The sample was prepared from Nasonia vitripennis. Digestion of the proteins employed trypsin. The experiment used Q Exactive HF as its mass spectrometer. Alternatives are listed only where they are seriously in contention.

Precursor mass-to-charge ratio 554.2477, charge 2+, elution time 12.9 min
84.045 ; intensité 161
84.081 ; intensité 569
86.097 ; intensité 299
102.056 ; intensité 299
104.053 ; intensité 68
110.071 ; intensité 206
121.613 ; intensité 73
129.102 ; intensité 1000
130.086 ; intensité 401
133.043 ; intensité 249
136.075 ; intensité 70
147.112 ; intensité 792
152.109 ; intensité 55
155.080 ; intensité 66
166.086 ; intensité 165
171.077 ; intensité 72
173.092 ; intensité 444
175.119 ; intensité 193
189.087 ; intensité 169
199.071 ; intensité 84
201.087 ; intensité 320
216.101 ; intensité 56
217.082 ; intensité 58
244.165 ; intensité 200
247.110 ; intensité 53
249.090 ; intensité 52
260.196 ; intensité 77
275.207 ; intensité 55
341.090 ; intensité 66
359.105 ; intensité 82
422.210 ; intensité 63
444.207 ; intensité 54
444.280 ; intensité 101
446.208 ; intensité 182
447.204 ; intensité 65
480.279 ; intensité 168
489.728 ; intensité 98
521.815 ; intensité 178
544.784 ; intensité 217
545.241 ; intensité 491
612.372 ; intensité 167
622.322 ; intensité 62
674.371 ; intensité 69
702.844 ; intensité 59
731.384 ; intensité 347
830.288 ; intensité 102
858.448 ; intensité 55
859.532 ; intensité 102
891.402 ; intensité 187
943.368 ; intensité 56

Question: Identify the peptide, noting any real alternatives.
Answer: ESC(+57.02)GGHGYLK - 0.99

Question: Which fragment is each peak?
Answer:
84.045 → immonium E-H2O
84.081 → immonium K-NH3
86.097 → immonium L/I
102.056 → a1
110.071 → immonium H
129.102 → y1-H2O
130.086 → y1-NH3
133.043 → immonium C(cam)
136.075 → immonium Y
147.112 → y1
189.087 → a2
199.071 → b2-H2O
217.082 → b2
260.196 → y2
359.105 → b3-H2O
446.208 → y8++
480.279 → y4
489.728 → y9++
545.241 → precursor-H2O++
674.371 → y6
731.384 → y7
830.288 → b8-H2O
891.402 → y8
943.368 → b9-H2O